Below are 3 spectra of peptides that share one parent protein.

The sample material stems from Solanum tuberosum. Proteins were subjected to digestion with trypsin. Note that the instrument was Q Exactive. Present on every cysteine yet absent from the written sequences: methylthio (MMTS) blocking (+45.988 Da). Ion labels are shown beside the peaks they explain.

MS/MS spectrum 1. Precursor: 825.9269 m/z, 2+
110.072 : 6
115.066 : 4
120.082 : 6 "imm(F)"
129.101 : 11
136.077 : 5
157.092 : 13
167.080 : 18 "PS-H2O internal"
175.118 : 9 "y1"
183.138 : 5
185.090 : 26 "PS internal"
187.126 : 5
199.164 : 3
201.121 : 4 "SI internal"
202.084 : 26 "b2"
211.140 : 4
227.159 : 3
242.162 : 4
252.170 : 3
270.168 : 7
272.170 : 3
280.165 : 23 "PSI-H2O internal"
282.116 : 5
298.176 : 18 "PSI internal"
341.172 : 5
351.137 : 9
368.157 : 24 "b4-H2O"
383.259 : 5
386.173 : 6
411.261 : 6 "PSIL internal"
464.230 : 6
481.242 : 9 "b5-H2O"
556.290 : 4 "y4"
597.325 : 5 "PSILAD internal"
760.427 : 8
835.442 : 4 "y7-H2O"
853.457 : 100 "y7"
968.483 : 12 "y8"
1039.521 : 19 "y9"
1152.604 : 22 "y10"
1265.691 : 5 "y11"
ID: SNPSILADPSLSFFR (near certain, 99%)

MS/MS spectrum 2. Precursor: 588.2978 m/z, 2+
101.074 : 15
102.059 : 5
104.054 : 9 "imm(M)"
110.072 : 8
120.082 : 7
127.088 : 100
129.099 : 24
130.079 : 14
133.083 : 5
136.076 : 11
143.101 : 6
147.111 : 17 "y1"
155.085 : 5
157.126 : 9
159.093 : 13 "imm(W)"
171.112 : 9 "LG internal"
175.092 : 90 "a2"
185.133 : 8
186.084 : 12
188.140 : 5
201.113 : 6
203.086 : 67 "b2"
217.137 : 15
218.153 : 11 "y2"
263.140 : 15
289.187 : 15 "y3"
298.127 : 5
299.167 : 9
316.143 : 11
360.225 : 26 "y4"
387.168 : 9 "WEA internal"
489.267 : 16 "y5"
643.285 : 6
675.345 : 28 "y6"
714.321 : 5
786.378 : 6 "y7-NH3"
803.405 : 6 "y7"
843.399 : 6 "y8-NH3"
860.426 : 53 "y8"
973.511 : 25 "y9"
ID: AMLGQWEAAAK (near certain, 99%)

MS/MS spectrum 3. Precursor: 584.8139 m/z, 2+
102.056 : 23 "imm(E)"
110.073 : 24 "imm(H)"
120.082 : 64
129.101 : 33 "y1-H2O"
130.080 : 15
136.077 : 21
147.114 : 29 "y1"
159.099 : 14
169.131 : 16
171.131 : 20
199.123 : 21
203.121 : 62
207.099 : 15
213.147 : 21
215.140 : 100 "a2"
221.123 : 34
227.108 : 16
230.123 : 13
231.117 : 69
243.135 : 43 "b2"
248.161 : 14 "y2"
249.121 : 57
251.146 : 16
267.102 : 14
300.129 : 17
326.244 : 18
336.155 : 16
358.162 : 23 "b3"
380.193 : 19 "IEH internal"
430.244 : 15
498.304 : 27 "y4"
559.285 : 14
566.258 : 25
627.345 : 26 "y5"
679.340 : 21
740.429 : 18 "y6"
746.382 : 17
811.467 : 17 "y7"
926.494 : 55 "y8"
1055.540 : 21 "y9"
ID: LEDAIEHLTK (near certain, 99%)

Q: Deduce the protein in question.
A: Hsp70-interacting protein 1 (LOC102586309, M1A0W0).

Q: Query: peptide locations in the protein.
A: SNPSILADPSLSFFR (18-32), LEDAIEHLTK (141-150), AMLGQWEAAAK (204-214).

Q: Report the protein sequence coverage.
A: 36 of 423 residues covered (9%).